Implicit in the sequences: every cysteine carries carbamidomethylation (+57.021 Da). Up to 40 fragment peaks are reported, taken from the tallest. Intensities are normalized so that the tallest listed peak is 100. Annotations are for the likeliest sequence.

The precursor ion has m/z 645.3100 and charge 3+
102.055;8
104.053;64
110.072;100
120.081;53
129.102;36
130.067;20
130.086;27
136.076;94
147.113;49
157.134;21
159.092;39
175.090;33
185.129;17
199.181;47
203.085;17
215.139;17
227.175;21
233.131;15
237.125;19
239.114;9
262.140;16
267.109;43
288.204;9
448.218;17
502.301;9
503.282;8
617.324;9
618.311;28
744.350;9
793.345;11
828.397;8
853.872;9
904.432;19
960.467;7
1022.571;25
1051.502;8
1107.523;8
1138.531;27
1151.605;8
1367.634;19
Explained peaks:
147.113	y(1) +K
503.282	y(4) +N[+0.9840]QI
618.311	y(5) +D
960.467	y(8) +NDL
1107.523	y(9) +F
1367.634	y(11) +PY
203.085	b(2) +MA
129.102	y(1)-18
130.086	y(1)-17
828.397	y(7)-18
744.350	y(12)-17(2+)
175.090	a(2)
157.134	internal-AL-28
185.129	internal-AL
104.053	Imm-M
110.072	Imm-H
120.081	Imm-F
136.076	Imm-Y
Ranked matches:
1) MALNHPYFNDLDN[+0.9840]QIK (0.45)
2) MALNHPYFNDLDNQ[+0.9840]IK (0.30)
3) MALNHPYFN[+0.9840]DLDNQIK (0.15)
The doubt is over which residue is modified.
Protein match: Cyclin-dependent kinase 1 (CDK1, P06493)
Position in protein: 280-295

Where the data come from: The sample derives from Homo sapiens. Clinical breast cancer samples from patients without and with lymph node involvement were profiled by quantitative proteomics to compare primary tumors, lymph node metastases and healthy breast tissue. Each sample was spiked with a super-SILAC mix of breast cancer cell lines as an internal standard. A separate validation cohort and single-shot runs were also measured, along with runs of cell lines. Experimental condition: strain: MCF7; material: cell line. The peptides result from digestion with trypsin. Fragmentation by HCD.